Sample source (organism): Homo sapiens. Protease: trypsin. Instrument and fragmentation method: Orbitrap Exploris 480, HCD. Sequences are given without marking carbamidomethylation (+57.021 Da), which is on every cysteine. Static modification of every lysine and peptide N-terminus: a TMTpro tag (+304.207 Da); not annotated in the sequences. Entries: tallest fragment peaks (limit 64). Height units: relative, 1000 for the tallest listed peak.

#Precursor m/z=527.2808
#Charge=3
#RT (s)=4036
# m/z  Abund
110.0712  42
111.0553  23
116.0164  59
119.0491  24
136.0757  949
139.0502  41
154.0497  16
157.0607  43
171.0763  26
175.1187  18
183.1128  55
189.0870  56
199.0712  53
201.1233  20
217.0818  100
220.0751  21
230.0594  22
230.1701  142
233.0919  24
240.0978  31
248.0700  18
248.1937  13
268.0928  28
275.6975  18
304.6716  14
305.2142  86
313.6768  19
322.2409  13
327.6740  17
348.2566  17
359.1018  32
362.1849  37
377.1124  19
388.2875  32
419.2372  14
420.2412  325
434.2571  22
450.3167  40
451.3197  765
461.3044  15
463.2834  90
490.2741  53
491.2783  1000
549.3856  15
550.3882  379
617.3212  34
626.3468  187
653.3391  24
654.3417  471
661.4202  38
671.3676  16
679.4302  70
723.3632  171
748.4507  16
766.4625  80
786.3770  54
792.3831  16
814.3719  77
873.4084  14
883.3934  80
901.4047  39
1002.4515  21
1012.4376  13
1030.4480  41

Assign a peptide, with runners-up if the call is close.
DAYCSEVK
ID confidence: firm
Other contenders: none close

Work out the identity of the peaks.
{"imm Y": 136.0757, "int. SE-CO": 189.0870, "int. SE-H2O": 199.0712, "int. SE": 217.0818, "int. CS-CO": 220.0751, "int. CS-H2O": 230.0594, "int. CS": 248.0700, "y(2)^2": 275.6975, "intact tag": 305.2142, "int. CSE-H2O": 359.1018, "int. CSE": 377.1124, "b(1)": 420.2412, "y(1)": 451.3197, "a(2)": 463.2834, "b(2)": 491.2783, "y(2)": 550.3882, "a(3)": 626.3468, "b(3)": 654.3417, "y(3)-H2O": 661.4202, "y(3)": 679.4302, "y(4)-H2O": 748.4507, "y(4)": 766.4625, "a(4)": 786.3770, "b(4)": 814.3719, "a(5)": 873.4084, "b(5)-H2O": 883.3934, "b(5)": 901.4047, "a(6)": 1002.4515, "b(6)-H2O": 1012.4376, "b(6)": 1030.4480}

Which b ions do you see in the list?
b1, b2, b3, b4, b5 and b6.